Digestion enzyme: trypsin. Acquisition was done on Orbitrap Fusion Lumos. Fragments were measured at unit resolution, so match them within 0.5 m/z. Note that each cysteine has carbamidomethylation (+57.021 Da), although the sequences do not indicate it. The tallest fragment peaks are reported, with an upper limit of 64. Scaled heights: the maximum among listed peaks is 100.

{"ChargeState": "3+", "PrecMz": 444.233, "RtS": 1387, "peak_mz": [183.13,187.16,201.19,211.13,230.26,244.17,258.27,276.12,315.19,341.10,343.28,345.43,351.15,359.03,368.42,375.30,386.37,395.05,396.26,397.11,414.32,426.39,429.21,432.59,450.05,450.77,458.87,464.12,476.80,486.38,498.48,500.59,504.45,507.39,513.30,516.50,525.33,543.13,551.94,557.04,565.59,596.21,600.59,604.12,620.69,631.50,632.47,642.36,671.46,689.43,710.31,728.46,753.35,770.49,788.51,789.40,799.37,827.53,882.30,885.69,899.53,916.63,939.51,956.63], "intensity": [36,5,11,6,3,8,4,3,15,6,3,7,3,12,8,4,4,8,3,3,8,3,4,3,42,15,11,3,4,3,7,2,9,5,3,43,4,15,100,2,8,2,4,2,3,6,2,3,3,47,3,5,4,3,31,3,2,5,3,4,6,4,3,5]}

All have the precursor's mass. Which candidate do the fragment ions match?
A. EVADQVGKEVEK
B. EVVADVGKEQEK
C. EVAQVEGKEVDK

Answer: A

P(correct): 0.99
Assignments: 201.19 = a2; 211.13 = b2-H2O; 276.12 = y2; 345.43 = y6²⁺; 368.42 = y10³⁺; 375.30 = y3; 414.32 = b8²⁺; 450.05 = y8-H2O²⁺; 458.87 = y8²⁺; 504.45 = y4; 516.50 = y9²⁺; 543.13 = b5 or y10-H2O²⁺; 551.94 = y10²⁺; 642.36 = b6; 689.43 = y6; 788.51 = y7; 789.40 = y7 M+1; 827.53 = b8; 916.63 = y8; 956.63 = b9